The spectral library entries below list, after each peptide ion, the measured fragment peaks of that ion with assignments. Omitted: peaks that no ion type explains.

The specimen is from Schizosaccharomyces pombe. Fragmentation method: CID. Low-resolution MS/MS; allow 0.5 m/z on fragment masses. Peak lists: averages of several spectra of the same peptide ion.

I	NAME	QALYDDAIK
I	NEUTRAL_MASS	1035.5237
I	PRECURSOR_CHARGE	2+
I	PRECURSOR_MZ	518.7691
m/z;RA;ion
296.2;12;b3-NH3
419.3;40;y7 2+
446.3;33;y4
459.1;38;b4-NH3
509.8;999;precursor-H2O 2+
561.3;126;y5
573.3;11;b5-H2O
574.2;11;b5-NH3
724.3;89;y6
760.3;32;b7-NH3
837.4;25;y7
873.3;51;b8-NH3
How sure: very strong

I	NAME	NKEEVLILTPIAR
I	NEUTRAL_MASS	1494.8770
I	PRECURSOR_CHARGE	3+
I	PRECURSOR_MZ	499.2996
m/z;RA;ion
226.2;71;b2-NH3
326.8;320;y6-H2O 2+
383.3;301;y7-H2O 2+
392.4;194;y7 2+
413.8;363;b7 2+
456.3;911;y4
457.4;108;y4 13C
461.3;192;b8-H2O 2+ or y12 3+
470.3;903;b8 2+
484.3;174;b4-NH3
493.5;402;precursor-H2O 3+
520.8;999;b9 2+
557.4;747;y5
558.5;108;y5 13C
600.4;231;b5
652.4;532;b12-H2O 2+ or y6-H2O
670.5;358;y6
671.5;110;y6 13C
691.6;459;y12 2+
713.4;625;b6
714.4;117;b6 13C
826.4;301;b7
827.6;90;b7 13C
939.5;73;b8
How sure: very strong

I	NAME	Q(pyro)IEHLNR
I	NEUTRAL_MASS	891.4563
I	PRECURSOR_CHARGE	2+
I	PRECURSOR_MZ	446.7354
m/z;RA;ion
158.1;43;y1-NH3
175.2;230;y1
197.2;86;a2
225.1;42;b2
270.3;642;y4 2+
272.1;210;y2-NH3
289.2;623;y2
325.7;243;y5-H2O 2+
385.2;67;y3-NH3
402.2;999;y3
403.2;160;y3 13C
438.0;892;precursor-H2O 2+
463.2;215;a4
491.2;638;b4
492.2;140;b4 13C
539.3;333;y4
540.3;75;y4 13C
604.2;254;b5
605.3;63;b5 13C
668.3;57;y5
669.4;26;y5 13C
718.3;119;b6
719.4;59;b6 13C
How sure: very strong

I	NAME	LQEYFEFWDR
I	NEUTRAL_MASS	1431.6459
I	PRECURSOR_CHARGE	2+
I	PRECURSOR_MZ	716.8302
m/z;RA;ion
225.1;50;b2-NH3
242.2;123;b2
290.2;63;y2
354.3;24;b3-NH3
371.2;101;b3
372.3;18;b3 13C
476.2;203;y3
477.4;30;y3 13C
506.3;29;a4
517.3;29;b4-NH3
518.3;13;b4-NH3 13C
534.3;54;b4
535.3;17;b4 13C
623.3;333;y4
624.4;90;y4 13C
651.5;90;y9-H2O 2+
660.4;50;y9 2+
663.3;25;b5-H2O
681.5;112;b5
734.3;40;y5-H2O
752.4;311;y5
753.4;76;y5 13C
810.3;79;b6
811.3;34;b6 13C
899.4;500;y6
900.5;160;y6 13C
957.5;73;b7
958.4;35;b7 13C
1062.4;425;y7
1063.5;157;y7 13C
1191.4;999;y8
1192.4;491;y8 13C
1258.5;49;b9
1259.3;21;b9 13C
1302.5;30;y9-NH3
1303.6;17;y9-NH3 13C
How sure: very strong

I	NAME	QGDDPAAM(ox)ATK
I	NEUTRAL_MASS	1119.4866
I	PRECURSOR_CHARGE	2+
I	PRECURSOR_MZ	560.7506
m/z;RA;ion
353.2;50;y7 2+
398.1;61;b4-H2O
466.3;59;y4
496.2;44;b5-NH3
537.2;63;y5
538.2;29;y5 13C
551.6;999;precursor-H2O 2+
638.1;35;b7-NH3
639.2;10;b7-NH3 13C
705.3;186;y7
706.4;35;y7 13C
785.4;20;b8-NH3
How sure: very strong

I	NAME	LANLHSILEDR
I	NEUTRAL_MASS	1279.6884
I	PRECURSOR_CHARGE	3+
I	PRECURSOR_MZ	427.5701
m/z;RA;ion
185.1;103;b2
290.3;45;y2
375.4;20;b7 2+
419.2;99;y3
435.5;56;y7 2+
491.9;42;y8 2+
532.3;157;y4
533.4;34;y4 13C
540.0;305;y9-H2O 2+
549.0;999;y9 2+
584.3;324;y10 2+
749.3;23;b7
How sure: very strong